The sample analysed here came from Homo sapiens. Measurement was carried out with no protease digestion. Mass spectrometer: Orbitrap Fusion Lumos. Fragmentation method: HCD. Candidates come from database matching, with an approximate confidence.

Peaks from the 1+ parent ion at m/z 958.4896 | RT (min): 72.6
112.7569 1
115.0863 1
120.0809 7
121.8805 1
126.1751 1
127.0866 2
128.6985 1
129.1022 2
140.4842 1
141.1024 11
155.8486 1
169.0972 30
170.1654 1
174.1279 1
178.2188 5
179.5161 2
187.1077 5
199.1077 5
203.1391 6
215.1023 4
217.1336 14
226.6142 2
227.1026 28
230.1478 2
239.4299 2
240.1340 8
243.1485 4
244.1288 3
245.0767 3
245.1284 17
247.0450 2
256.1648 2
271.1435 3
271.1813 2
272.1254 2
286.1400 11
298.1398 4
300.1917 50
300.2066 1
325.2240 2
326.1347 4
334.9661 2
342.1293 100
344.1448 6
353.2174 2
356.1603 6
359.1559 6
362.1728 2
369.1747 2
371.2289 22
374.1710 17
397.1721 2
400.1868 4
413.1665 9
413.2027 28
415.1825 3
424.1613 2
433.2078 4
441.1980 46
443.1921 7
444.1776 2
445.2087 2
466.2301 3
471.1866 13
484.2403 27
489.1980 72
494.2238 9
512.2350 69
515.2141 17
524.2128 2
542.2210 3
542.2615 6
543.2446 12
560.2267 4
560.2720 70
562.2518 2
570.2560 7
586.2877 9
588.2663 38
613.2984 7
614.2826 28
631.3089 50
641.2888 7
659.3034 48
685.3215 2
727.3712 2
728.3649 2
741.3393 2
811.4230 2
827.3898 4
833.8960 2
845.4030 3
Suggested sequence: FPEDVAPAL [0.99]
PTMs: none
Precursor error: +1.6 ppm
Intensity explained: 66%
Bonds covered: 8 of 8
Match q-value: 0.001
Measured neutral mass: 957.482 Da
Fragment matches: 120.0809 (immonium F) | 203.1391 (y2) | 217.1336 (a2) | 240.1340 (APA internal) | 245.1284 (b2) | 286.1400 (DVA internal) | 300.1917 (y3) | 326.1347 (EDV-H2O internal) | 342.1293 (PED internal) | 344.1448 (EDV internal) | 353.2174 (y4-H2O) | 371.2289 (y4) | 374.1710 (b3) | 415.1825 (EDVA internal) | 441.1980 (PEDV internal) | 471.1866 (b4-H2O) | 489.1980 (b4) | 512.2350 (PEDVA internal) | 560.2720 (a5) | 570.2560 (b5-H2O) | 588.2663 (b5) | 631.3089 (a6) | 641.2888 (b6-H2O) | 659.3034 (b6) | 811.4230 (y8) | 827.3898 (b8)